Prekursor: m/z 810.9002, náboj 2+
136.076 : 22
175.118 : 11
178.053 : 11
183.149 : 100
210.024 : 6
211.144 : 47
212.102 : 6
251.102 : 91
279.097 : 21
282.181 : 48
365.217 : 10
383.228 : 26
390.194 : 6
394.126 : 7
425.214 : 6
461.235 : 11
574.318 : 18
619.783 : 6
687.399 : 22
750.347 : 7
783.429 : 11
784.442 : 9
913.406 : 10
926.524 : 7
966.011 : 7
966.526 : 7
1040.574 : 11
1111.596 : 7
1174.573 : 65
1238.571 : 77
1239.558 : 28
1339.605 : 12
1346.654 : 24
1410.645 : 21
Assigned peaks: [(136.076, "imm. Y"), (175.118, "y_1"), (183.149, "a_2"), (211.144, "b_2"), (282.181, "b_3"), (365.217, "b_4-H2O"), (383.228, "b_4"), (619.783, "y_10 2+"), (750.347, "y_6"), (913.406, "y_7"), (1174.573, "y_10-CH4SO"), (1238.571, "y_10"), (1339.605, "y_11"), (1346.654, "y_12-CH4SO"), (1410.645, "y_12")]
Top candidate: PIATPEVYAEM[Oxidation]LDR, highly likely, 90%
PTMs: oxidation on M11
Chemical formula: C71H113N17O24S
Mass error: -0.4 ppm
Bond coverage: 6 of 13
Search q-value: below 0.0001
From protein: Fructose-bisphosphate aldolase (RAM_46720, A0A9R0P7S0)
Protein's organism: Amycolatopsis mediterranei
Observed mass: 1619.786 Da

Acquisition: The biological source of the sample is Amycolatopsis mediterranei S699. Sample details: material: cells. For digestion, trypsin was used. The data come from Q Exactive.